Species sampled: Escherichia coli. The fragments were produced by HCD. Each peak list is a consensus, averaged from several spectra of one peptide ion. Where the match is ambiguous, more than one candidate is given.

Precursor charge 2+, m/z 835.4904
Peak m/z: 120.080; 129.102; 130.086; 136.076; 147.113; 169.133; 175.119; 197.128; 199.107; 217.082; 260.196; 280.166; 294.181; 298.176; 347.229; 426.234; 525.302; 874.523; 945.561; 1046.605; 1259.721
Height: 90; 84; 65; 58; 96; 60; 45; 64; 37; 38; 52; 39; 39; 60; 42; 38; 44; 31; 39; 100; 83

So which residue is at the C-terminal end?
Lysine, K.

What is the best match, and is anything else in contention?
1) VPTINVTAIDLSVTVK, 99%

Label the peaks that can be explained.
129.102 y1-18, 130.086 y1-17, 147.113 y1, 169.133 a2, 197.128 b2, 199.107 internal PT, 280.166 b3-18, 298.176 b3, 347.229 y3, 426.234 internal PTIN, 525.302 b5, 874.523 y8, 945.561 y9, 1046.605 y10, 1259.721 y12

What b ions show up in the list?
b2, b3 and b5.

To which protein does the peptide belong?
D-erythrose-4-phosphate dehydrogenase (epd, P0A9B6), residues 237 to 252.

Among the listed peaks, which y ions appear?
y1, y3, y8, y9, y10 and y12.

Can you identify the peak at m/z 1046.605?
Peak m/z 1046.605 -> y10: the last 10 residues (TAIDLSVTVK), charge 1+.